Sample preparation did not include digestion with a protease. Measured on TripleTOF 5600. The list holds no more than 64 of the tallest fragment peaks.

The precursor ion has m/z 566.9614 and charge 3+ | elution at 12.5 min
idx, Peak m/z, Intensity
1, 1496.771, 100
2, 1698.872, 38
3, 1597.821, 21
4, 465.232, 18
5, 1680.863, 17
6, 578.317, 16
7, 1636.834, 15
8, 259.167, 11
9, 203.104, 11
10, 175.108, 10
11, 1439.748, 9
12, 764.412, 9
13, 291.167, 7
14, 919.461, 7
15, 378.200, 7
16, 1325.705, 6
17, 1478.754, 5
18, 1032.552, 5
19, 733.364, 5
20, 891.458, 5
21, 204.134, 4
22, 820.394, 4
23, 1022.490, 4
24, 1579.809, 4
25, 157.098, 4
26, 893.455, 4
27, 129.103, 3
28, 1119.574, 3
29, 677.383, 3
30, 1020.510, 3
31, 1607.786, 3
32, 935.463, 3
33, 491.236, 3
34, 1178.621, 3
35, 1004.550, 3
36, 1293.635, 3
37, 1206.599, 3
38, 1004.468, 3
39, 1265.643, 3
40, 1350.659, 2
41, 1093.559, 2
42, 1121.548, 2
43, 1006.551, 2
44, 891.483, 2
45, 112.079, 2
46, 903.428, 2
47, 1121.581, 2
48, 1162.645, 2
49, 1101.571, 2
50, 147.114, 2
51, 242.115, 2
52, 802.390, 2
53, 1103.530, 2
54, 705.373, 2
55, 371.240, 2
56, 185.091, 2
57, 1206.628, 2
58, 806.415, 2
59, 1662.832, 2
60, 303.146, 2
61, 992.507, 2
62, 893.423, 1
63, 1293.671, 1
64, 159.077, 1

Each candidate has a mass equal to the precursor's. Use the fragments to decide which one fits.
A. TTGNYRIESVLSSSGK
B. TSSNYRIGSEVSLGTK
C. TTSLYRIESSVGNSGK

The answer is A.

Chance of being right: 99%
Peak assignments: y1 = 147.114 | y2 = 204.134 | y3 = 291.167 | y4 = 378.200 | y5 = 465.232 | y6 = 578.317 | y7 = 677.383 | y8 = 764.412 | y9 = 893.455 | y10 = 1006.551 | y11 = 1162.645 | y12 = 1325.705 | y13 = 1439.748 | y14 = 1496.771 | y15 = 1597.821 | b2 = 203.104 | b7 = 806.415 | b8 = 935.463 | b9 = 1022.490 | b10 = 1121.548 | y1-H2O = 129.103 | y14-H2O = 1478.754 | y15-H2O = 1579.809 | b2-H2O = 185.091 | b3-H2O = 242.115 | b9-H2O = 1004.468 | a2 = 175.108 | a10 = 1093.559 | precursor = 1698.872 | int TG = 159.077 | int GNYR = 491.236